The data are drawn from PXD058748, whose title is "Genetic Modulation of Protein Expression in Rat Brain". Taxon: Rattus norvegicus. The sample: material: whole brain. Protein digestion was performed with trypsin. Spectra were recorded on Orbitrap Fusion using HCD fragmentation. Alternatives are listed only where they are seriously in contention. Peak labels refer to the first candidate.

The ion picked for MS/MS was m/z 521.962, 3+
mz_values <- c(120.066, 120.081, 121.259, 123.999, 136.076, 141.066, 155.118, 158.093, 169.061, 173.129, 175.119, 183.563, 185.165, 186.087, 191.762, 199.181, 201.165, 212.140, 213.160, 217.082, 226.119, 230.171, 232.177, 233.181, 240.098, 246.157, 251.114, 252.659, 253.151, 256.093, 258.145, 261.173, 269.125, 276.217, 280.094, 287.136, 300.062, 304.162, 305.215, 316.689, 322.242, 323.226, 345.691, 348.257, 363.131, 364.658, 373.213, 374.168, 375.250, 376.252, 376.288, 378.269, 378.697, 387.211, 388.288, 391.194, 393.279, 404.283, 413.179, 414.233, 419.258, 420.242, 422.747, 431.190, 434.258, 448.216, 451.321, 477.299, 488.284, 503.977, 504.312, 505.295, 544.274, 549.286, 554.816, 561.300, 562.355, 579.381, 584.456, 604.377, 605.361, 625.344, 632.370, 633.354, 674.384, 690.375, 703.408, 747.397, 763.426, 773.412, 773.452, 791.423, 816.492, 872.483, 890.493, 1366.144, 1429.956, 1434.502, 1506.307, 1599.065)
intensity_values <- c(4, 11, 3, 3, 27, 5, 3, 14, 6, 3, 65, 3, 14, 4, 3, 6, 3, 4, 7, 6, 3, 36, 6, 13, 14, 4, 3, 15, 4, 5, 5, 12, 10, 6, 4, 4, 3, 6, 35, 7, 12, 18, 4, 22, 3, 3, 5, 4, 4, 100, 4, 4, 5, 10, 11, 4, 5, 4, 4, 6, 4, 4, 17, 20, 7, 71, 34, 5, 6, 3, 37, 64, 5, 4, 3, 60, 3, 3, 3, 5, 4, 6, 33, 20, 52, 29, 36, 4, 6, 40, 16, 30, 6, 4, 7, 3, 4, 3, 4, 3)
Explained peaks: 175.119: y1 | 304.162: y2 | 391.194: y3 | 448.216: y4 | 561.300: y5 | 674.384: y6 | 773.452: y7 | 376.252: b1 | 505.295: b2 | 633.354: b3 | 690.375: b4 | 791.423: b5 | 890.493: b6 | 158.093: y1-NH3 | 287.136: y2-NH3 | 374.168: y3-NH3 | 431.190: y4-NH3 | 544.274: y5-NH3 | 773.412: b5-H2O | 872.483: b6-H2O | 348.257: a1 | 477.299: a2 | 605.361: a3 | 763.426: a5 | 185.165: internal VL-CO | 186.087: internal QG | 213.160: internal VL | 217.082: internal SE | 258.145: internal GTV | 305.215: tag ion
Possible sequences:
  [+304.2071]-AEQGTVLIGSER [firm]
Calculated monoisotopic mass: 1562.8589 Da; Share of listed intensity explained: 56%; Cleavages seen: 11 of 11; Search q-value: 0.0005; Neutral mass: 1562.864 Da